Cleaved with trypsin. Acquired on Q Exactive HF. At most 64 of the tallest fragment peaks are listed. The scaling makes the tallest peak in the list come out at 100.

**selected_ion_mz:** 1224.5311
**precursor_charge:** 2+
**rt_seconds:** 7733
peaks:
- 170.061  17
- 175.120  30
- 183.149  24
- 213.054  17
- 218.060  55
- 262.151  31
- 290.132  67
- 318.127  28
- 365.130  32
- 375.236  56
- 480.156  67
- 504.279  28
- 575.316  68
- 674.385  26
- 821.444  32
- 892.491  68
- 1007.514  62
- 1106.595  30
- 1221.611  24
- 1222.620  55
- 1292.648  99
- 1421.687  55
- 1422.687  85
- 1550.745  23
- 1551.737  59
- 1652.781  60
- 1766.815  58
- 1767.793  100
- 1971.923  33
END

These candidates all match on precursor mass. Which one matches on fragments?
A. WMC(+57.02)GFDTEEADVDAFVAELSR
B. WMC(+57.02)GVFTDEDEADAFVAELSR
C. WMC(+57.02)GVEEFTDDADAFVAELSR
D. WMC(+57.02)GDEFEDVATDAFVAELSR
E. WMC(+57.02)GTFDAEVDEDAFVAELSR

Selected: A, WMC(+57.02)GFDTEEADVDAFVAELSR.

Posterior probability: 99%
Peak identities: 175.120: y1 | 262.151: y2 | 375.236: y3 | 504.279: y4 | 575.316: y5 | 674.385: y6 | 821.444: y7 | 892.491: y8 | 1007.514: y9 | 1106.595: y10 | 1221.611: y11 | 1292.648: y12 | 1421.687: y13 | 1550.745: y14 | 1766.815: y16 | 318.127: b2 | 290.132: a2 | 218.060: internal C(+57.02)G | 365.130: internal C(+57.02)GF | 480.156: internal C(+57.02)GFD | 1422.687: y13 M+1